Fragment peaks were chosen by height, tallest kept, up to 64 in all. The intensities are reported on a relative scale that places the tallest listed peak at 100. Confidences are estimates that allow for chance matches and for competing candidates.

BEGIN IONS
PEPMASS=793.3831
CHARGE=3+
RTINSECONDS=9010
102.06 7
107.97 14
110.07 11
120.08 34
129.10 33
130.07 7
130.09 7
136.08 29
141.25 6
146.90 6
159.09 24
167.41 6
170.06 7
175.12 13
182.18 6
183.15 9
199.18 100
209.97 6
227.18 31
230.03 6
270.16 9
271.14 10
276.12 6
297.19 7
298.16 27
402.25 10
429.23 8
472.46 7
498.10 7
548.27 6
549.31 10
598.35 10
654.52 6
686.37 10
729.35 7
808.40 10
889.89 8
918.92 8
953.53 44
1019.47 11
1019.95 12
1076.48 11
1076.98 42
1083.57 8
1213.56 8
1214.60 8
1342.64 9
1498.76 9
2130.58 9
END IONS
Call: IIDGGSGYLC[Carbamidomethyl]EMEPVAHFGLGR 90%
Modifications: carbamidomethylation on C10
Bond coverage: 8 of 21
From protein: Cartilage acidic protein 1 (Crtac1, Q8R555)
Location: 477-498
Organism: Mus musculus
Neutral mass: 2377.127 Da
Stretches of unproven order: D3-Y8, L9-C10, E11-E13, P14-A16, G19-G21
Explained peaks: 102.06 is imm. E | 110.07 is imm. H | 120.08 is imm. F | 136.08 is imm. Y | 175.12 is y1 | 199.18 is a2 | 227.18 is b2 | 402.25 is y4 | 549.31 is y5 | 686.37 is y6 | 808.40 is y14^2 | 953.53 is y9 | 1076.48 is y20^2 | 1342.64 is y12

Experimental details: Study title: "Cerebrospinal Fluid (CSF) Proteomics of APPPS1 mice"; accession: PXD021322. Taxon: Mus musculus. The study explores proteome changes in the cerebrospinal fluid of APPPS1 transgenic mice, a model of β-amyloidosis, across age and disease. The aim is to relate cerebrospinal fluid protein changes to disease-state microglia signatures. 5 µL CSF denatured in urea/thiourea, reduced with DTT, alkylated with IAA, digested with LysC and trypsin, desalted on C18 StageTips; label-free 270 min nanoLC on 50 cm PepMap C18, Q Exactive top-10 DDA, two technical replicates. Recorded for this sample: material: cerebrospinal fluid; time: adult. Proteins were subjected to digestion with trypsin. Instrument: Q Exactive; fragmentation: HCD.